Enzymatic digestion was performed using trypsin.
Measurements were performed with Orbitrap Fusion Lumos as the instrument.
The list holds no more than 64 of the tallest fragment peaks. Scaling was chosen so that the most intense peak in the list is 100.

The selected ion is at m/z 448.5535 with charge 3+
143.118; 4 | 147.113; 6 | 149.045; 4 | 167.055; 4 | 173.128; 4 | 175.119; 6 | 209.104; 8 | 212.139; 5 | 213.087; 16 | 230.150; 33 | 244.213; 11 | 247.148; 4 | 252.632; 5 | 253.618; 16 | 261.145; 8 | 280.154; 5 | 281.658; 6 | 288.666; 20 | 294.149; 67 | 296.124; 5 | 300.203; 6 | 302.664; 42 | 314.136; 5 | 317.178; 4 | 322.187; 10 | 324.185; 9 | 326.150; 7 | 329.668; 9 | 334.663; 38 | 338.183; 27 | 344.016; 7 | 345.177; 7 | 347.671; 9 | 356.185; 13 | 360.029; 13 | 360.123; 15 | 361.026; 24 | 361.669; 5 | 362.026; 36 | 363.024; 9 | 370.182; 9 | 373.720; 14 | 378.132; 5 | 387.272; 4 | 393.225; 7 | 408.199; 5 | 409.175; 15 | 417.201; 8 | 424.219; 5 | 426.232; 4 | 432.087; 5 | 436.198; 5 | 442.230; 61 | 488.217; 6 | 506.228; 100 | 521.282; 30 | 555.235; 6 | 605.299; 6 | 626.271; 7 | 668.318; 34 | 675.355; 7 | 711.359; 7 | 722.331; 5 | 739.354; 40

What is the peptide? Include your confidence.
IAHAQM(ox)AVPDM(ox)K
Est. probability: 99%

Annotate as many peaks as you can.
y1	147.11
y2	294.15
y3	409.18
y4	506.23
y4++	253.62
y5	605.30
b3	322.19
b4	393.23
b5	521.28
b5++	261.15
b6	668.32
b6++	334.66
b7	739.35
b7++	370.18
y2-CH4SO	230.15
y3-CH4SO	345.18
y4-CH4SO	442.23
y4-H2O	488.22
y6-H2O++	329.67
b5-NH3++	252.63
b6-NH3++	326.15
b7-CH4SO	675.36
b7-NH3	722.33
b7-NH3++	361.67
a7	711.36
int AH	209.10
int PD	213.09
int PDM(ox)	360.12
int AHAQ	408.20

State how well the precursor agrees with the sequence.
m/z (calc) = 448.5531; error = +1.0 ppm.

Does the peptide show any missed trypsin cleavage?
No site was missed.

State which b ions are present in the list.
b3, b4, b5, b6 and b7.

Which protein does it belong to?
Large ribosomal subunit protein uL4 (EHI_064710, B1N384), residues 281 to 292; it is shared, with other genes numbering 2.